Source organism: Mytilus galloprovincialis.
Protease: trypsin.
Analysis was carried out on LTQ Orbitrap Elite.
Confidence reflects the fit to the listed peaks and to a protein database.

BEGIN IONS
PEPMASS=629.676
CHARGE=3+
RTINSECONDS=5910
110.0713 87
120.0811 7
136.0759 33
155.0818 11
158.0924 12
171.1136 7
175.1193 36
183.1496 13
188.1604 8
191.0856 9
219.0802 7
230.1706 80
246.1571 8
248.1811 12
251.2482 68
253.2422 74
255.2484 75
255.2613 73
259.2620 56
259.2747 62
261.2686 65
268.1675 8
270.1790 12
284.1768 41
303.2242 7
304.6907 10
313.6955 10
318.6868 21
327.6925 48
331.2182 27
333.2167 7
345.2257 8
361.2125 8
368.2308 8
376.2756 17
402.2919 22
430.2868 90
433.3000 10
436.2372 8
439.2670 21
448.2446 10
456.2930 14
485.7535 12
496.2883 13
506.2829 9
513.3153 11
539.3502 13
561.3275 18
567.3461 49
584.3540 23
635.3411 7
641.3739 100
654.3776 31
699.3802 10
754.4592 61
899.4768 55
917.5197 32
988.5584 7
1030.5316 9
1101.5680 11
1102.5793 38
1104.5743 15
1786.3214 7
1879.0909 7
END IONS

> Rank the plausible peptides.
[+229.1629]-TVHSMNAYLGAGPIAR
Confidence: very strong, 99%
Other contenders: -

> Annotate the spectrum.
110.0713 is imm(H) | 136.0759 is imm(Y) | 155.0818 is int. GP | 158.0924 is y1-NH3 | 171.1136 is int. LG | 175.1193 is y1 | 191.0856 is int. SM-CO | 219.0802 is int. SM | 230.1706 is tag ion | 246.1571 is y2 | 268.1675 is int. GPI | 284.1768 is b3++ | 303.2242 is a1 | 318.6868 is b4-H2O++ | 327.6925 is b4++ | 331.2182 is b1 | 402.2919 is a2 | 430.2868 is b2 | 439.2670 is y4-NH3 | 456.2930 is y4 | 485.7535 is b7++ | 496.2883 is y5-NH3 | 513.3153 is y5 | 539.3502 is a3 | 567.3461 is b3 | 584.3540 is y6 | 641.3739 is y7 | 654.3776 is b4 | 754.4592 is y8 | 917.5197 is y9 | 988.5584 is y10

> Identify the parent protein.
Acyclic terpene utilisation N-terminal domain-containing protein (MGAL_10B047402, A0A8B6HD83), residues 177 to 192.

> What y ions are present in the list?
y1, y2, y4, y5, y6, y7, y8, y9 and y10.